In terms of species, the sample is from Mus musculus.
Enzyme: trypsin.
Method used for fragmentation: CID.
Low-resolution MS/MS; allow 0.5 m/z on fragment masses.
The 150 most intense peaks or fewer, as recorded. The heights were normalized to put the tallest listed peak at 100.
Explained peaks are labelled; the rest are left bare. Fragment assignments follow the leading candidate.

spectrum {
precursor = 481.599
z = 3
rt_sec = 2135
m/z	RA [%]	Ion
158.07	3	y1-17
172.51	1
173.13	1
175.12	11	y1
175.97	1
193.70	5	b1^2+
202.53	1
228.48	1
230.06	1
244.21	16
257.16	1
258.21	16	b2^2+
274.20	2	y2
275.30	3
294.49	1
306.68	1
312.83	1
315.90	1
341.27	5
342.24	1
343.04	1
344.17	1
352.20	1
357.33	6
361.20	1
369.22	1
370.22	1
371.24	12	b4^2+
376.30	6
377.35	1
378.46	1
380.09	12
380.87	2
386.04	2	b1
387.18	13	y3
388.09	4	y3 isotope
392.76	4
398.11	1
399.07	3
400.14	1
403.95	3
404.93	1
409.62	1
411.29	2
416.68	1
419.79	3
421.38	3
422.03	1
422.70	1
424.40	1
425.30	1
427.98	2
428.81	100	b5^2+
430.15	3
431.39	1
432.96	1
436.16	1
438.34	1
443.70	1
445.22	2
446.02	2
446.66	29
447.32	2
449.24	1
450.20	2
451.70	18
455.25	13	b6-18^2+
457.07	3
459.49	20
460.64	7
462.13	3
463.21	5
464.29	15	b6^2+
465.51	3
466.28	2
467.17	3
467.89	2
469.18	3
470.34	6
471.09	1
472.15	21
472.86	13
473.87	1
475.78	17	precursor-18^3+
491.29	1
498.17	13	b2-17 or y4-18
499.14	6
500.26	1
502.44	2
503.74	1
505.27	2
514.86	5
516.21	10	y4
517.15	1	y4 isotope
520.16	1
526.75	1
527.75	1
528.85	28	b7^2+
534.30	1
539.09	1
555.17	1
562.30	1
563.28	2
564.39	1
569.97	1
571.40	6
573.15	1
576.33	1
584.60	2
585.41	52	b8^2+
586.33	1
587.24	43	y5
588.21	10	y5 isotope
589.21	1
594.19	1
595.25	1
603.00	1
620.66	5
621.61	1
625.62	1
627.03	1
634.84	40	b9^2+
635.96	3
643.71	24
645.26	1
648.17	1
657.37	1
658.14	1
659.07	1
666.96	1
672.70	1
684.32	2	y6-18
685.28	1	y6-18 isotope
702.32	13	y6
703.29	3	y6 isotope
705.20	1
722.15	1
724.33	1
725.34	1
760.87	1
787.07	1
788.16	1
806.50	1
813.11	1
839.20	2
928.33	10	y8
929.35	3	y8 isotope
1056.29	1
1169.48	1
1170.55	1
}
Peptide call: [+229.1629]-REPEDAELVR, very strong
Chemical formula: C58[13C]4H104N17[15N]O21
Calculated mass: 1441.7728 Da
Explained intensity: 55%
Cleavages seen: 8 of 9
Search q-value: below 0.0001
Protein match: A-kinase anchor protein 7 isoform alpha (Akap7, O55074)
Observed mass: 1441.775 Da
Order taken from the database: P3-E4